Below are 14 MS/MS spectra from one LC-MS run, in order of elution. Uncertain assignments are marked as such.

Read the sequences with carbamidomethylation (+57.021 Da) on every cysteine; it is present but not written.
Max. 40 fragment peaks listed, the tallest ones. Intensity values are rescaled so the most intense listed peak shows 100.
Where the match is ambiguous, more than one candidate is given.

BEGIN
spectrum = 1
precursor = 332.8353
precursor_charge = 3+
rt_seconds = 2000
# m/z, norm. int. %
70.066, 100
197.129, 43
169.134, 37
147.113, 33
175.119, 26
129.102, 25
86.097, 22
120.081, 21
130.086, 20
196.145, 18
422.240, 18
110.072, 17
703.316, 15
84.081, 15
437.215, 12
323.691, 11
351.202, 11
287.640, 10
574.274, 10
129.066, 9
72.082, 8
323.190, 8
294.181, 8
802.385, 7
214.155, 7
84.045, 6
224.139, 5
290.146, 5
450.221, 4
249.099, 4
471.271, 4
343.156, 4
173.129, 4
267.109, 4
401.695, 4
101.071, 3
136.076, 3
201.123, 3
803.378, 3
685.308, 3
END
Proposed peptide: PPVEHFDR, 99%
Formula: C45H65N13O13 | Intensity explained: 61% | Protein match: ATP synthase subunit d, mitochondrial (atp-5, Q17763) | Organism: Caenorhabditis elegans
Assignments: 70.066 (imm. P), 72.082 (imm. V), 84.045 (imm. E-H2O), 110.072 (imm. H), 120.081 (imm. F), 169.134 (internal PV-CO), 175.119 (y1), 197.129 (internal PV), 249.099 (internal EH-H2O), 267.109 (internal EH), 287.640 (y4++), 290.146 (y2), 294.181 (b3), 343.156 (y5-H2O++), 401.695 (y6++), 437.215 (y3), 450.221 (y7++), 574.274 (y4), 685.308 (y5-H2O), 703.316 (y5), 802.385 (y6)

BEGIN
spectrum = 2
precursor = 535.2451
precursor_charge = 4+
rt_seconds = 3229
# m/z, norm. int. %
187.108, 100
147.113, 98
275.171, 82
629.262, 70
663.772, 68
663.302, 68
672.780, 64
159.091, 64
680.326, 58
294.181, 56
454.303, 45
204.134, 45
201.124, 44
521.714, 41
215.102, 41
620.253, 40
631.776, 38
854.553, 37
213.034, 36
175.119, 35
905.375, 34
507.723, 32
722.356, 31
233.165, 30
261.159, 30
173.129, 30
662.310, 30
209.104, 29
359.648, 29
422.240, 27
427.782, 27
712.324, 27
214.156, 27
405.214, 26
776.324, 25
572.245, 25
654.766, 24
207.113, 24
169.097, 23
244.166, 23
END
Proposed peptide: LRDEM(+15.99)DEHTNSIQEEFK selected as M+1, 99%
Formula: C88H137N25O35S | Intensity explained: 48% | Protein match: Rootletin-like coiled-coil domain-containing protein (lfi-1, A0A5E4LWV7) | Organism: Caenorhabditis elegans
Assignments: 147.113 (y1), 173.129 (internal SI-CO), 201.124 (internal SI), 294.181 (y2), 405.214 (y3-H2O), 521.714 (b8++), 572.245 (b9++), 620.253 (b10-H2O++), 629.262 (b10++), 662.310 (y5-H2O), 663.302 (y5-NH3), 663.772 (b11-H2O++), 672.780 (b11++), 680.326 (y5), 712.324 (b6-CH4SO), 776.324 (b6), 905.375 (b7)

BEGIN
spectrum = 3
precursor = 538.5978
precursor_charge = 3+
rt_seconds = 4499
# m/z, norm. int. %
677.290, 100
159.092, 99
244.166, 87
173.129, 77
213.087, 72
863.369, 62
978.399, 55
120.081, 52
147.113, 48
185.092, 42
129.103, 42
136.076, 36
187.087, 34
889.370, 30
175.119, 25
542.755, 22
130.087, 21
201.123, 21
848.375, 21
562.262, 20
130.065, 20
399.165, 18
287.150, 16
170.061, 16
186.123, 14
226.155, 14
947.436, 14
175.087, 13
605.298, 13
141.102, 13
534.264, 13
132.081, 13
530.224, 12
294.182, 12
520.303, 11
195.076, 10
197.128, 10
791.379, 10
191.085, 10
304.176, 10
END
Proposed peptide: SLTDLHVDEQDSVR, 80%
Assignments: 173.129 (a2), 175.119 (y1), 201.123 (b2), 542.755 (y9++), 848.375 (y7), 947.436 (y8)

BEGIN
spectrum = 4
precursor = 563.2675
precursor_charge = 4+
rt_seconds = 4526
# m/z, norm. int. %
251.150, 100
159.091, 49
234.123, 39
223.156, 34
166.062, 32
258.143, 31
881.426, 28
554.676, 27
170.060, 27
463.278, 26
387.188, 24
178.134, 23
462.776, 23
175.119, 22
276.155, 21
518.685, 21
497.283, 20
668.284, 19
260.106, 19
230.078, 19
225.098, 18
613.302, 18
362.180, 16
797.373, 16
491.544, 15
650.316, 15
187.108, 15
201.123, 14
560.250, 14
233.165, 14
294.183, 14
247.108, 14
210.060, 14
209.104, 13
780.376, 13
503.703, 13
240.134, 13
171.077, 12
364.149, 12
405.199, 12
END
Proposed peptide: LHSTAGNHN(+0.98)DAHLTDFIEEK, 45%; else LHSTAGN(+0.98)HNDAHLTDFIEEK, 40%
Positional isomers that this scan does not fully resolve.
Protein match: Ferritin (ftn-2, Q9TYS3) | Organism: Caenorhabditis elegans
Assignments (top candidate): 223.156 (a2), 251.150 (b2), 258.143 (y2-H2O), 276.155 (y2), 364.149 (internal TDF), 387.188 (y3-H2O), 405.199 (y3), 560.250 (b11++), 650.316 (y11-H2O++), 780.376 (y6), 881.426 (y7)

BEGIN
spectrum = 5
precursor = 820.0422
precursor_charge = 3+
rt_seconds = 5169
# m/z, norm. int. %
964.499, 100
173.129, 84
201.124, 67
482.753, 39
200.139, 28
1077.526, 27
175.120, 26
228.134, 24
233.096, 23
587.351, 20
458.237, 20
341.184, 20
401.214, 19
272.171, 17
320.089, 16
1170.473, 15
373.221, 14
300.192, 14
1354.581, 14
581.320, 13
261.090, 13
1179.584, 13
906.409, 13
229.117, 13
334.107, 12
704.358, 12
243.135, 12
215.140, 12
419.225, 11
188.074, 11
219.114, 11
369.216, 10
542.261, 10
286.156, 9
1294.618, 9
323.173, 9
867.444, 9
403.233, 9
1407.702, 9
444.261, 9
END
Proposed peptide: MEDGM(+15.99)VEIELDSQPGTQHATPR selected as M+1, 95%
Formula: C100H161N29O39S2 | Intensity explained: 38% | Protein match: ELRR (Extracellular Leucine-Rich Repeat) ONly (lron-9, O02329) | Organism: Caenorhabditis elegans
Assignments: 175.120 (y1), 233.096 (a2), 261.090 (b2), 272.171 (y2), 373.221 (y3), 444.261 (y4), 482.753 (y9++), 581.320 (y5), 704.358 (y13++), 867.444 (y8), 964.499 (y9), 1179.584 (y11), 1294.618 (y12), 1407.702 (y13)

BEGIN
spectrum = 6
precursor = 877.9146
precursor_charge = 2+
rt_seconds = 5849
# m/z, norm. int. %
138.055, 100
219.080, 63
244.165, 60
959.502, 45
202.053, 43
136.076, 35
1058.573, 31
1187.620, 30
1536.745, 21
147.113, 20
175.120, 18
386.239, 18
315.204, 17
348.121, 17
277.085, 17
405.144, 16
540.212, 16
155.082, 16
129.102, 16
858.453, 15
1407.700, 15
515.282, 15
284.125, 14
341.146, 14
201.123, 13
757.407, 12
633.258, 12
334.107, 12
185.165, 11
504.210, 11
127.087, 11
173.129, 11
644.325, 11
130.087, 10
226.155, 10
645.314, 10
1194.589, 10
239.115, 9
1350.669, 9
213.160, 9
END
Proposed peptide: AM(+15.99)EGYEVTTLEEAAPK, 99%
Formula: C75H119N17O29S | Intensity explained: 70% | Protein match: Adenosylhomocysteinase (ahcy-1, P27604) | Organism: Caenorhabditis elegans
Assignments: 129.102 (y1-H2O), 130.087 (y1-NH3), 136.076 (imm. Y), 147.113 (y1), 155.082 (b2-CH4SO), 173.129 (internal VT-CO), 201.123 (internal VT), 219.080 (b2), 226.155 (y2-H2O), 244.165 (y2), 277.085 (internal M(+15.99)E), 284.125 (b3-CH4SO), 315.204 (y3), 334.107 (internal M(+15.99)EG), 341.146 (b4-CH4SO), 348.121 (b3), 386.239 (y4), 405.144 (b4), 504.210 (b5-CH4SO), 515.282 (y5), 644.325 (y6), 757.407 (y7), 858.453 (y8), 959.502 (y9), 1058.573 (y10), 1187.620 (y11), 1350.669 (y12), 1407.700 (y13), 1536.745 (y14)

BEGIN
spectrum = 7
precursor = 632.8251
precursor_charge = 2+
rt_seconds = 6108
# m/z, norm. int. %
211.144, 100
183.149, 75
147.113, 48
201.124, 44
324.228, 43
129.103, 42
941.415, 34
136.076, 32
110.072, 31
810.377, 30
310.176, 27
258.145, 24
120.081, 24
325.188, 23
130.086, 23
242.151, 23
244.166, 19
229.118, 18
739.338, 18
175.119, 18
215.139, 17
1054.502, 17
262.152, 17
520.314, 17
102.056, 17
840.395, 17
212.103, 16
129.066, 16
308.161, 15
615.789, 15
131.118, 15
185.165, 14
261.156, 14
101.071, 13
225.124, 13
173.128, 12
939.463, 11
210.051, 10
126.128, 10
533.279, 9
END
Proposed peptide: NPLVFTEAMNK selected as M+1, 99%
Formula: C56H90N14O17S | Intensity explained: 25% | Protein match: HECT-type E3 ubiquitin transferase (eel-1, U4PBY0) | Organism: Caenorhabditis elegans
Assignments: 102.056 (imm. E), 120.081 (imm. F), 129.103 (y1-H2O), 130.086 (y1-NH3), 147.113 (y1), 212.103 (b2), 261.156 (y2), 308.161 (b3-NH3), 325.188 (b3), 840.395 (y7), 939.463 (y8)

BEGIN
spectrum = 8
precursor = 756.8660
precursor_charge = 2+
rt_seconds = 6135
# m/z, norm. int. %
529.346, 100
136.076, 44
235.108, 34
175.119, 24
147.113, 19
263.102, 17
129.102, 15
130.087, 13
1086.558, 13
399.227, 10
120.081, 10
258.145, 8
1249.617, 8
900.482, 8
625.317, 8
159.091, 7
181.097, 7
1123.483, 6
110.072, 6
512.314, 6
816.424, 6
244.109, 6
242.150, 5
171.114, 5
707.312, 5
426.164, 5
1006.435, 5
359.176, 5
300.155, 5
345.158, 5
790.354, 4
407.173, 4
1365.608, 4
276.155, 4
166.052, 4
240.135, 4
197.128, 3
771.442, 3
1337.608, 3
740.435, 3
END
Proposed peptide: DFYWERPELEK selected as M+1, 99%
Formula: C71H98N16O21 | Intensity explained: 51% | Protein match: DUF155 domain-containing protein (CELE_ZK1010.2, G5EEZ0) | Organism: Caenorhabditis elegans
Assignments: 120.081 (imm. F), 129.102 (y1-H2O), 130.087 (y1-NH3), 136.076 (imm. Y), 147.113 (y1), 159.091 (imm. W), 235.108 (a2), 258.145 (y2-H2O), 263.102 (b2), 276.155 (y2), 426.164 (b3), 625.317 (y9++), 771.442 (y6), 900.482 (y7), 1086.558 (y8), 1123.483 (b8), 1249.617 (y9), 1337.608 (a10), 1365.608 (b10)

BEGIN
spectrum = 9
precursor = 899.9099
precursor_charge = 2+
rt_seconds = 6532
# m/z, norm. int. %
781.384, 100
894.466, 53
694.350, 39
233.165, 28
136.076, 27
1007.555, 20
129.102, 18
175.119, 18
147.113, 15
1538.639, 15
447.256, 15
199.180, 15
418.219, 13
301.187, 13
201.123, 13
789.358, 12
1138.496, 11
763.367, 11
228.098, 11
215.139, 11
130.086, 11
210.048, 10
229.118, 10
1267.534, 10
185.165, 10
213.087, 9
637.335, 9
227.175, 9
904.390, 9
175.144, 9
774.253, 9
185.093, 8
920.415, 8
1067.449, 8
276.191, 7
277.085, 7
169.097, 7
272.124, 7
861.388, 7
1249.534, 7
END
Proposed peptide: FIN(+0.98)GVEAYDQQDWGR, 98%
Formula: C80H111N21O27 | Intensity explained: 26% | Protein match: Leprecan-like alpha-helical domain-containing protein (CELE_Y73F8A.26, Q9NA33) | Organism: Caenorhabditis elegans
Assignments: 136.076 (imm. Y), 175.119 (y1), 233.165 (a2), 272.124 (internal N(+0.98)GV), 418.219 (y3), 789.358 (y6), 904.390 (y7), 1067.449 (y8), 1138.496 (b10), 1249.534 (b11-NH3), 1267.534 (y10), 1538.639 (y13)

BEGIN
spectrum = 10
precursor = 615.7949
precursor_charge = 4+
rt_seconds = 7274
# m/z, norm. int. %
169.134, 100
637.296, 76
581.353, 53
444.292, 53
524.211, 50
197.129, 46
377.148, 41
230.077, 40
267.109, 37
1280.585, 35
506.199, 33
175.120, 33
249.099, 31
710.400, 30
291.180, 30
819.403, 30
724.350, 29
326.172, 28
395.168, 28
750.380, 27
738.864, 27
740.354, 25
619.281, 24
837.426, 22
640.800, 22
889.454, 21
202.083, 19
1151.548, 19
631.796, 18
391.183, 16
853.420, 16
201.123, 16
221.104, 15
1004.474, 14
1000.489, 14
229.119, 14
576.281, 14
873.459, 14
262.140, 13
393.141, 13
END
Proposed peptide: not identified

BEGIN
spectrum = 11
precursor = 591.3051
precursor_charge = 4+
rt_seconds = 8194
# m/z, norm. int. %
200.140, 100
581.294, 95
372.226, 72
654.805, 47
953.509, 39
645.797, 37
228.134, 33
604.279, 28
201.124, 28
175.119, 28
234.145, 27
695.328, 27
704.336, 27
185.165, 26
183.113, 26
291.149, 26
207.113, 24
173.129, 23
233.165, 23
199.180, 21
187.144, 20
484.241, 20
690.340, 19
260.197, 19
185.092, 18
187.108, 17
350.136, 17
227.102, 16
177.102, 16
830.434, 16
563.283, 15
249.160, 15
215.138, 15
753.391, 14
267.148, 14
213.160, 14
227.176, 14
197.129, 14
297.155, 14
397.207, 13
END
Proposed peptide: YADLLHNAGHDTVLFIPSYSK selected as M+1, 90%
Formula: C109H161N27O32 | Intensity explained: 37% | Protein match: Putative UDP-glucuronosyltransferase ugt-50 (ugt-50, Q22295) | Organism: Caenorhabditis elegans
Assignments: 207.113 (a2), 234.145 (y2), 291.149 (y5++), 350.136 (b3), 397.207 (y3), 484.241 (y4), 563.283 (y5-H2O), 581.294 (y5), 604.279 (b11++), 645.797 (b12-H2O++), 654.805 (b12++), 695.328 (b13-H2O++), 704.336 (b13++)

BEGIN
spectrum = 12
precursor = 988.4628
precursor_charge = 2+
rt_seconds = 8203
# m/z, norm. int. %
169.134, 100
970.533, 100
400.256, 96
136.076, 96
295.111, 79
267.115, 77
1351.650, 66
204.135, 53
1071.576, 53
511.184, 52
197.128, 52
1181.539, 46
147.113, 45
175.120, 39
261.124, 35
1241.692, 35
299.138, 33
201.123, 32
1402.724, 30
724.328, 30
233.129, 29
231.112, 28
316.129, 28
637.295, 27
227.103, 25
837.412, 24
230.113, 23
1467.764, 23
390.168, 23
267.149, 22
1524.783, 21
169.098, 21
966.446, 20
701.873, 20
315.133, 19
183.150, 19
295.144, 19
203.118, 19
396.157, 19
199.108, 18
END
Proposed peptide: M(+15.99)FTDIGLSQELSNNFDK selected as M+1, 99%
Formula: C85H131N21O31S | Intensity explained: 32% | Protein match: Cullin-2 (cul-2, Q17390) | Organism: Caenorhabditis elegans
Assignments: 147.113 (y1), 231.112 (b2-CH4SO), 267.115 (a2), 295.111 (b2), 396.157 (b3), 511.184 (b4), 637.295 (y5), 724.328 (y6), 837.412 (y7), 966.446 (y8), 1181.539 (y10), 1351.650 (y12)

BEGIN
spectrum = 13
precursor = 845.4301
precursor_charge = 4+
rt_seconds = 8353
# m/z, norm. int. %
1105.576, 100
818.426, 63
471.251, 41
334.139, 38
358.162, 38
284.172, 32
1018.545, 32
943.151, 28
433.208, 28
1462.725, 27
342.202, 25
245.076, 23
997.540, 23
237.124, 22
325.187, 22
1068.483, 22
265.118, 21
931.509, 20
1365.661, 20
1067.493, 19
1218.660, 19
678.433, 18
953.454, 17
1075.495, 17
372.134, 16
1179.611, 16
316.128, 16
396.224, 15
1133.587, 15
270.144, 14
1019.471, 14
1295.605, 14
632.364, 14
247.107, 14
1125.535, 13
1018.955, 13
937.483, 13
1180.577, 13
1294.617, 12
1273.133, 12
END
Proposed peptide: YTSVVPCNVFGPHDNYNLQSGHVLPALIHK selected as M+2, 55%
Assignments: 237.124 (a2), 247.107 (b2-H2O), 265.118 (b2), 284.172 (y2), 334.139 (b3-H2O), 372.134 (internal PCN), 433.208 (b4-H2O), 678.433 (y6), 943.151 (y25+++), 1105.576 (y20++), 1365.661 (y24++)

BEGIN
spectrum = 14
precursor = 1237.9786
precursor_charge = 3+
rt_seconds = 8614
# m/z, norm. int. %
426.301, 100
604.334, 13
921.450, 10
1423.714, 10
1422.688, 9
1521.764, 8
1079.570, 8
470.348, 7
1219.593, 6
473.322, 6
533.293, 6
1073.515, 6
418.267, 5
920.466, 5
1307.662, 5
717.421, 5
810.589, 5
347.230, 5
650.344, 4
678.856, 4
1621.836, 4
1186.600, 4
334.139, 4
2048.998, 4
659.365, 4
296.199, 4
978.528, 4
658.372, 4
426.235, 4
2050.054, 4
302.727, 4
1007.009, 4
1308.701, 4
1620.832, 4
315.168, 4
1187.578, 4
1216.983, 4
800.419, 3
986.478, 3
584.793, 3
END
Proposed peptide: IIAQSTDAADSLLGSSIIDFAVVDDLTNFIADAVTK selected as M+2, 90%
Formula: C164H265N39O58 | Intensity explained: 33% | Protein match: glutamate--tRNA ligase (ears-1, Q23315) | Organism: Caenorhabditis elegans
Assignments: 334.139 (internal DFA), 347.230 (y3), 418.267 (y4), 533.293 (y5), 604.334 (y6), 717.421 (y7), 800.419 (b8), 978.528 (y9), 986.478 (b10), 1073.515 (b11), 1079.570 (y10), 1186.600 (b12), 1307.662 (y12), 1422.688 (y13), 1521.764 (y14), 1620.832 (y15), 1621.836 (y15 iso1), 2050.054 (y19-NH3)

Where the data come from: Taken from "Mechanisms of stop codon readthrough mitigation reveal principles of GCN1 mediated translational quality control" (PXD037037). The study's record names Caenorhabditis elegans and Homo sapiens. The proteins underwent trypsin digestion. Note that the data were acquired on Q Exactive HF with HCD fragmentation.